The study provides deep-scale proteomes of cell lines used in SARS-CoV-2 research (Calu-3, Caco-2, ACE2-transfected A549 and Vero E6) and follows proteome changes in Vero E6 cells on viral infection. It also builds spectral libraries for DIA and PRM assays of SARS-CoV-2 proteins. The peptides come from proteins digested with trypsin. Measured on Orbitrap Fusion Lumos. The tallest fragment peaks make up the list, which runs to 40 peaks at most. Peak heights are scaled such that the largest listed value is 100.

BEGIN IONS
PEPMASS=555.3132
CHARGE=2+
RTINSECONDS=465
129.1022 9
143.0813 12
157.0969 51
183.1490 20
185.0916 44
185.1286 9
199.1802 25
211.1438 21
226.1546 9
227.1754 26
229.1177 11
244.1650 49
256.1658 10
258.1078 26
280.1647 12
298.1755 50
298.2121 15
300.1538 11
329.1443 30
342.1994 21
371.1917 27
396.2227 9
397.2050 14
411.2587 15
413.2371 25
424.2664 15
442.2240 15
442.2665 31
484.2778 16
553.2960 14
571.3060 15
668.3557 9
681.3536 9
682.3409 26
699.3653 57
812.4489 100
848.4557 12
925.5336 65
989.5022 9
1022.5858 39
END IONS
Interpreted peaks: y2 +PK = 244.1650; y4 +PT = 442.2665; y5 +E = 571.3060; y6 +Q = 699.3653; y7 +L = 812.4489; y8 +L = 925.5336; y9 +P = 1022.5858; b2 +SP = 185.0916; b3 +L = 298.1755; b4 +L = 411.2587; b6 +QE = 668.3557; y1-H2O = 129.1022; y2-H2O = 226.1546; y5-H2O = 553.2960; y6-H2O = 681.3536; y6-NH3 = 682.3409; b3-H2O = 280.1647; b8-H2O = 848.4557; a2 = 157.0969; PL-CO internal = 183.1490; LL-CO internal = 199.1802; PL internal = 211.1438; LL internal = 227.1754; QE internal = 258.1078; LQE internal = 371.1917; LLQE internal = 484.2778
Top hit: SPLLQEPTPK
Match confidence: secure, 99%
Close rivals: nothing close
Modifications: none; Chemical formula: C50H84N12O16; Monoisotopic mass: 1108.6128 Da; Precursor mass error: -0.9 ppm; Share of listed intensity explained: 79%; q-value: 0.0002